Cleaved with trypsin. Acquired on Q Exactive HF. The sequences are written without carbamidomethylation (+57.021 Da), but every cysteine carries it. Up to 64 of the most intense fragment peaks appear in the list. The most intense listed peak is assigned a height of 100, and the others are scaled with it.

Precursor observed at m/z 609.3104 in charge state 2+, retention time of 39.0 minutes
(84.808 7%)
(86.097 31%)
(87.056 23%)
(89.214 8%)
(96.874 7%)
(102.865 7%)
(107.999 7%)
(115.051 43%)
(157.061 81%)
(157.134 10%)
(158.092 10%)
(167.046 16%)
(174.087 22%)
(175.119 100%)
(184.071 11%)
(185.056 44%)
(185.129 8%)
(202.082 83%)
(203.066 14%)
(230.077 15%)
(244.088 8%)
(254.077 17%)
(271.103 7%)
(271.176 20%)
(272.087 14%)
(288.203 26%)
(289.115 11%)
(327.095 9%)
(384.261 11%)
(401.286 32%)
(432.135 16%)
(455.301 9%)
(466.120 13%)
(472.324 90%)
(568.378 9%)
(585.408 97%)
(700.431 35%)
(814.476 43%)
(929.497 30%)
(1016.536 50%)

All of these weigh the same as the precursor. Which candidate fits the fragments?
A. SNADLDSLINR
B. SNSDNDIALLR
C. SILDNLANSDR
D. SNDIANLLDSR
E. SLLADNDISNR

SNSDNDIALLR, candidate B. In terms of matched b and y ions, the counts are 3 for A, 11 for B, 1 for C, 3 for D and 1 for E.

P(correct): 99%
Annotation:
175.119 → y1
585.408 → y5
472.324 → y4
202.082 → b2
1016.536 → y9
185.056 → b2-17
814.476 → y7
700.431 → y6
401.286 → y3
86.097 → Imm-L/I
929.497 → y8
288.203 → y2
87.056 → Imm-N
174.087 → a2
271.176 → y2-17
432.135 → internal SDND
230.077 → internal DN
203.066 → internal SD
272.087 → b3-17
384.261 → y3-17
289.115 → b3
184.071 → b2-18
158.092 → y1-17
157.134 → internal IA-28
455.301 → y4-17
568.378 → y5-17
185.129 → internal IA
271.103 → b3-18